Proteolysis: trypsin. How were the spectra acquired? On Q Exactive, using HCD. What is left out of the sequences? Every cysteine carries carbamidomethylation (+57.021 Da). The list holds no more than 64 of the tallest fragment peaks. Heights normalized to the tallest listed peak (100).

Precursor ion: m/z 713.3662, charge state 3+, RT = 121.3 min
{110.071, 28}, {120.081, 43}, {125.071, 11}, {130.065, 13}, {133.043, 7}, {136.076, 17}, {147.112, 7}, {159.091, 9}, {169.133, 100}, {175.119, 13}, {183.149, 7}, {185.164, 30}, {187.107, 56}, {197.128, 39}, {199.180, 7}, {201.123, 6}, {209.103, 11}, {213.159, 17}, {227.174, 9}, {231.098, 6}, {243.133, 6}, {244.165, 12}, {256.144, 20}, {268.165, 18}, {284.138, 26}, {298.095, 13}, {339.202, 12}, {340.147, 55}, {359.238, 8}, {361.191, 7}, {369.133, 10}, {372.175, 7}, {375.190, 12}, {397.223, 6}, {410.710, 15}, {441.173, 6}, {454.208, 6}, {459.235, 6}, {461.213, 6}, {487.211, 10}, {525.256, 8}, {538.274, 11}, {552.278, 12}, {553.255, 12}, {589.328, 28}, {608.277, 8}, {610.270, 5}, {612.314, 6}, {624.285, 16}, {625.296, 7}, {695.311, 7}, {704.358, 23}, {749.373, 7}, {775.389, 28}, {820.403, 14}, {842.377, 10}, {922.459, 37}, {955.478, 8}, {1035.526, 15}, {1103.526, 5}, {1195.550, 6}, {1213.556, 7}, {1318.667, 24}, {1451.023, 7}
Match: PVAAICHAPWIFADTEIAR
Confidence in the match: confident, 99%
Modified residues: only the fixed ones
Share of listed intensity explained: 58%
Bond coverage: 14 of 18
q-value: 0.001
Order not fixed by the main ion series: P1-V2, I5-C6, T15-E16, I17-A18
Fragment ions:
  175.119 y1
  359.238 y3
  589.328 y5
  704.358 y6
  775.389 y7
  922.459 y8
  1318.667 y11
  197.128 b2
  268.165 b3
  339.202 b4
  612.314 b6
  749.373 b7
  375.190 b7²⁺
  820.403 b8
  410.710 b8²⁺
  459.235 b9²⁺
  552.278 b10²⁺
  169.133 a2
  209.103 internal HA
  231.098 internal TE
  243.133 internal EI
  256.144 internal PW-CO
  284.138 internal PW
  298.095 internal CH
  369.133 internal CHA
  397.223 internal PWI
  110.071 Imm-H
  120.081 Imm-F
  133.043 Imm-C(cam)
  159.091 Imm-W